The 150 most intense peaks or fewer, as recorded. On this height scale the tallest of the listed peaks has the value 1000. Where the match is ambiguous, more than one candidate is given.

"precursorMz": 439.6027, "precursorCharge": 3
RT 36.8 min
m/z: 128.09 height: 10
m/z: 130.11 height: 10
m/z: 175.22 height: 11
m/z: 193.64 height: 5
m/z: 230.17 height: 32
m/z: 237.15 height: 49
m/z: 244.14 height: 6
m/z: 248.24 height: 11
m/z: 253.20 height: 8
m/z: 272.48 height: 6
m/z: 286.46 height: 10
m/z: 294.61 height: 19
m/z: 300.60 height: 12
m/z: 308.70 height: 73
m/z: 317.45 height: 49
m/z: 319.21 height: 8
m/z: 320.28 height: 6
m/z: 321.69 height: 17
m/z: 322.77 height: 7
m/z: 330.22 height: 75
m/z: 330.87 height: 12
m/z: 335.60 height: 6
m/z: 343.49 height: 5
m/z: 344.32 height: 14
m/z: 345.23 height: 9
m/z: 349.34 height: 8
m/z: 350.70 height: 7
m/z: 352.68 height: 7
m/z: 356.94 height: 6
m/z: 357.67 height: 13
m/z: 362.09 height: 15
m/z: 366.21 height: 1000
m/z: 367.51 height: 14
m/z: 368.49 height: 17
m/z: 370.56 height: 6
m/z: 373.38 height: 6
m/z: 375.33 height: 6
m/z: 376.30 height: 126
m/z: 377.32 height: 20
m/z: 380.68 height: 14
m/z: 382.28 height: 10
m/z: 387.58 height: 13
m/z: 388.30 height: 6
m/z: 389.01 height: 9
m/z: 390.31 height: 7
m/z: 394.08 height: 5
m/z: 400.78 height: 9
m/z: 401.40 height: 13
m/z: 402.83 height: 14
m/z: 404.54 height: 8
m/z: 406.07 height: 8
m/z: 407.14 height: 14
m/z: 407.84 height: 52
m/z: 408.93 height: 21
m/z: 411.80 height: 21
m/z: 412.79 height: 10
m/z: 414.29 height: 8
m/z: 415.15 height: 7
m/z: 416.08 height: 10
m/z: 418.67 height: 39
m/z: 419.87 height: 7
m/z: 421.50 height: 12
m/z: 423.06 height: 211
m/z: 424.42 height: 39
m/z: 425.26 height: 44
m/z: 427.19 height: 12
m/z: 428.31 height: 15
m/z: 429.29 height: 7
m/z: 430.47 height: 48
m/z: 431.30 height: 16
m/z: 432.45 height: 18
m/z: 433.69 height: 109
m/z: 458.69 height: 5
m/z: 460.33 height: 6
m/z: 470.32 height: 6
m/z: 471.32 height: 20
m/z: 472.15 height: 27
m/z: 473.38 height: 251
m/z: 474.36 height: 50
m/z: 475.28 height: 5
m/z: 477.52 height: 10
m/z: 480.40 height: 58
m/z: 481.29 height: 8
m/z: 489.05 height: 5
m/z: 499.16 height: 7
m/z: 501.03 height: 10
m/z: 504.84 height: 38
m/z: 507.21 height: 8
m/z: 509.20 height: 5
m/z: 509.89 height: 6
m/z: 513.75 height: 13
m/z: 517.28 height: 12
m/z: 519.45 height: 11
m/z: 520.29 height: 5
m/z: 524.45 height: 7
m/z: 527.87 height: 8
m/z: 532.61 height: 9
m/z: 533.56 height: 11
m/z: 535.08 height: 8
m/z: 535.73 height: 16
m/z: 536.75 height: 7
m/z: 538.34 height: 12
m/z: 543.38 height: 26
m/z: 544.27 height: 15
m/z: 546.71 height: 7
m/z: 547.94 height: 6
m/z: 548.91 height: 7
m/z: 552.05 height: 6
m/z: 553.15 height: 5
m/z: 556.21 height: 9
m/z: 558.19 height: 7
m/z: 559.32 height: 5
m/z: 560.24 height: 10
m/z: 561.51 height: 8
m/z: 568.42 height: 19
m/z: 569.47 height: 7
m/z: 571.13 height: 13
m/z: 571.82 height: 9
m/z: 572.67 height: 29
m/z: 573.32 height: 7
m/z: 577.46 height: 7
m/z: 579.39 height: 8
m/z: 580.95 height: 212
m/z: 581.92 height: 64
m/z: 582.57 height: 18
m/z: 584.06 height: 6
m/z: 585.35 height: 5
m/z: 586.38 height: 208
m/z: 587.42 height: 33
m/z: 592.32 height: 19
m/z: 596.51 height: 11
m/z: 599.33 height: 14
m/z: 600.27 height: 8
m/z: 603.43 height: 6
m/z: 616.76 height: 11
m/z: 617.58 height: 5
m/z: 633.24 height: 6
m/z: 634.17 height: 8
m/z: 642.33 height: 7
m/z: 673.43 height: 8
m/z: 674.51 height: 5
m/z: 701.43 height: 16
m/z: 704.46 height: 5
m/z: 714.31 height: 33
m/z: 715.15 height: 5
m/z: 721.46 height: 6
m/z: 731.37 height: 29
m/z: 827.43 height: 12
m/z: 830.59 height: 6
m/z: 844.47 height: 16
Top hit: (tmt)-RTEDLPK(tmt)
Probability: 98%
Mods: a TMT 6/10/11-plex tag on the N-terminus and a TMT 6/10/11-plex tag on K7 | Molecular formula: C52[13C]8H103N13[15N]2O17 | Error: -0.2 ppm | Bond coverage: 4 of 6 | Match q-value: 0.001 | Observed mass: 1315.786 Da | Specificity: one end was not made by the enzyme | Order not fixed by the main ion series: R1-E3
Peak identities:
237.15 y2++
308.70 b3++
366.21 b4++
376.30 y1+
377.32 y1+ 13C
423.06 b5++
433.69 p-H2O+++
473.38 y2+
474.36 y2+ 13C
586.38 y3+
587.42 y3+ 13C
731.37 b4+

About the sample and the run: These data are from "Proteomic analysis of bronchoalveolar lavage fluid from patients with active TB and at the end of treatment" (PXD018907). The sample was sourced from Homo sapiens. Sample details: material: bronchoalveolar lavage fluid supernatant; mixed groups: active TB pretreatment and end of treatment in one TMT set; extract: albumin and IgG depleted, C18 StageTip fractionated peptides; fraction: fraction 3. Digestion protease: trypsin. Fragmentation by CID; spectra measured on Orbitrap Fusion Lumos. Fragment tolerance: 0.5 m/z.